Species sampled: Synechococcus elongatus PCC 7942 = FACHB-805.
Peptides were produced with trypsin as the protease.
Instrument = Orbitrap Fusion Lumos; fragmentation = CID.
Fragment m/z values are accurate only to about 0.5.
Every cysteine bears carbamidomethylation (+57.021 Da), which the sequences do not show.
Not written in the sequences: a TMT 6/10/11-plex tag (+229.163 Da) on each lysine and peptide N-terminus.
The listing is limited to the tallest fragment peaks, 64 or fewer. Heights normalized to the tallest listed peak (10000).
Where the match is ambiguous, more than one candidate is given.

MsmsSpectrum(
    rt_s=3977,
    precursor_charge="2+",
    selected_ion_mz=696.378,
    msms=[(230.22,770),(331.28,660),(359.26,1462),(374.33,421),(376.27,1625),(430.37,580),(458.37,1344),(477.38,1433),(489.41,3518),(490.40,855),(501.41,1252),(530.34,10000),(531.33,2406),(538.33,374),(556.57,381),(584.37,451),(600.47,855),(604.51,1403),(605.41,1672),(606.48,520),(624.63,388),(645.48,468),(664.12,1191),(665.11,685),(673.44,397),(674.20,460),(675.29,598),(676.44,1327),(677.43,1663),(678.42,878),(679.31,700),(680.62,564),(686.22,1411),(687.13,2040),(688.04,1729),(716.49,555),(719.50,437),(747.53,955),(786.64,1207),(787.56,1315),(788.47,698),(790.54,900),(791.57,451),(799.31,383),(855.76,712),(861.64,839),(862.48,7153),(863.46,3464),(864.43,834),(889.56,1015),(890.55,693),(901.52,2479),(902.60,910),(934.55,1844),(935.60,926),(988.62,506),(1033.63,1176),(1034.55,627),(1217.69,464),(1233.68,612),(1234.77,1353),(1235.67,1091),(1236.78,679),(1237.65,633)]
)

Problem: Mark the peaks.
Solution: 530.34 y5, 645.48 y6, 716.49 y7, 787.56 y8, 934.55 y9, 1033.63 y10, 359.26 b1, 458.37 b2, 605.41 b3, 676.44 b4, 747.53 b5, 862.48 b6, 1217.69 b10, 901.52 b7-H2O, 331.28 a1, 430.37 a2, 719.50 a5, 531.33 y5 13C, 606.48 b3 13C, 788.47 y8 13C, 863.46 b6 13C, 902.60 b7-H2O 13C, 935.60 y9 13C, 1034.55 y10 13C

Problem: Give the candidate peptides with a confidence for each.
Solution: EVFAADGANLR
P(correct): 0.99

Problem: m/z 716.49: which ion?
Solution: The m/z 716.49 peak is y7, meaning the last 7 residues (ADGANLR), charge 1+.

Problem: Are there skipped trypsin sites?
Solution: No.